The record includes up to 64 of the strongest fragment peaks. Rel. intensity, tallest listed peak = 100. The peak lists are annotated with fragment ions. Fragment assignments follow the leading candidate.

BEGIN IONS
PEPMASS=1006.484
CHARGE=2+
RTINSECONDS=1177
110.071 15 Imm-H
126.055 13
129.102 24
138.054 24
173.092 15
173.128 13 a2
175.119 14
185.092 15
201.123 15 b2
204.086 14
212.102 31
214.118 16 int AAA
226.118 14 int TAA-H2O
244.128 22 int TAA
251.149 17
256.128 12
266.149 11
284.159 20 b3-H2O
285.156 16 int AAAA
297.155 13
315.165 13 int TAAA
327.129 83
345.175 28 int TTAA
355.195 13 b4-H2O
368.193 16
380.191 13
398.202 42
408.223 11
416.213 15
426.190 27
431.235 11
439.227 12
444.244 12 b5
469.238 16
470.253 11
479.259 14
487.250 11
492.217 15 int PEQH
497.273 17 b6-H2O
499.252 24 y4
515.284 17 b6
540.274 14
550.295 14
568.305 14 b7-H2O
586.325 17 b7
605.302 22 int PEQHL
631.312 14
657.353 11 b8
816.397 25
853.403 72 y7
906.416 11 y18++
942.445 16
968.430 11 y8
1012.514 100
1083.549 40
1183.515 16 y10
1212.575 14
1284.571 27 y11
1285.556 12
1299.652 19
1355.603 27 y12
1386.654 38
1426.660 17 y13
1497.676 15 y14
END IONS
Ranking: {"VTTAAAAAATSQDPEQHLTE": "99%"}
Chemical formula: C83H134N24O34
Explained intensity: 40%
Bond coverage: 10 of 19
From protein: COP9 signalosome complex subunit 7a (COPS7A, Q9UBW8)
Protein positions: 222-241
Species: Homo sapiens
Neutral mass: 2010.953 Da
Order not fixed by the main ion series: V1-T2, T3-A5, S11-Q12, P14-Q16, H17-E20

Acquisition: The sample was prepared from Homo sapiens. Sample details: run type: fraction series; material: post-mortem brain tissue; clinical group: dementia; fraction: ERLIC fraction 12. These are HCD spectra.